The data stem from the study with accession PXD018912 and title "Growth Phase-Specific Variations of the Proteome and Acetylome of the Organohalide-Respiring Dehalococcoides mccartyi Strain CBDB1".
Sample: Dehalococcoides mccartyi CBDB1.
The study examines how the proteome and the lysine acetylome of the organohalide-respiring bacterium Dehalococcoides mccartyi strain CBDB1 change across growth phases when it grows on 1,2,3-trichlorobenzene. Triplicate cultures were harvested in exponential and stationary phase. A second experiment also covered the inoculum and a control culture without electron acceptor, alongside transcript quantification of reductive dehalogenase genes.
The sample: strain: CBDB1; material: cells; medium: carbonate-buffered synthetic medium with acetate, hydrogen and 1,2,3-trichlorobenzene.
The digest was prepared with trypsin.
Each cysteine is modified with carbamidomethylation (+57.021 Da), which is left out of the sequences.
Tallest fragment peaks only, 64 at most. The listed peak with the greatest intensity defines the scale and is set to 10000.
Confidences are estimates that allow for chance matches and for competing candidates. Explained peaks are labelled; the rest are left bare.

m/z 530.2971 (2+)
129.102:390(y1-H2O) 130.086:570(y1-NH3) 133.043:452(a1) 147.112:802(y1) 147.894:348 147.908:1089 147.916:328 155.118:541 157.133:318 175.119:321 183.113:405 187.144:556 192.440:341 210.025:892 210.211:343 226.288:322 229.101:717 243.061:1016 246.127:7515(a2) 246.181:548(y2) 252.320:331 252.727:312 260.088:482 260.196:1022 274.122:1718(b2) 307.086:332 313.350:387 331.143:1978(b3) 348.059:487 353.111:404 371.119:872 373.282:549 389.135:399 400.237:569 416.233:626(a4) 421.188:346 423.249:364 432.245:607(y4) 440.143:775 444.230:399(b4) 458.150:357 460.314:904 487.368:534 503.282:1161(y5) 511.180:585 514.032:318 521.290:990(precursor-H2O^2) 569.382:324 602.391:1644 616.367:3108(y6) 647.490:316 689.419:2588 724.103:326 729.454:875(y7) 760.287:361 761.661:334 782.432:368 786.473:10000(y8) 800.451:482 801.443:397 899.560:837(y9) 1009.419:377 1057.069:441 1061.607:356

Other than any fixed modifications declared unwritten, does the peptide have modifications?
No, none to report.

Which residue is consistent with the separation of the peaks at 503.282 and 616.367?
With a residue mass of 113.084, leucine or isoleucine (L/I) matches the gap of 113.085.

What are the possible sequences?
CLGILAGEVK [99%]

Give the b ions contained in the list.
b2, b3 and b4.

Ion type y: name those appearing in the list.
y1, y2, y4, y5, y6, y7, y8 and y9.

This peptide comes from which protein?
Imidazole glycerol phosphate synthase subunit HisH (hisH, Q3ZY50), residues 97 to 106.

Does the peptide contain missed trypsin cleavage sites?
There are none.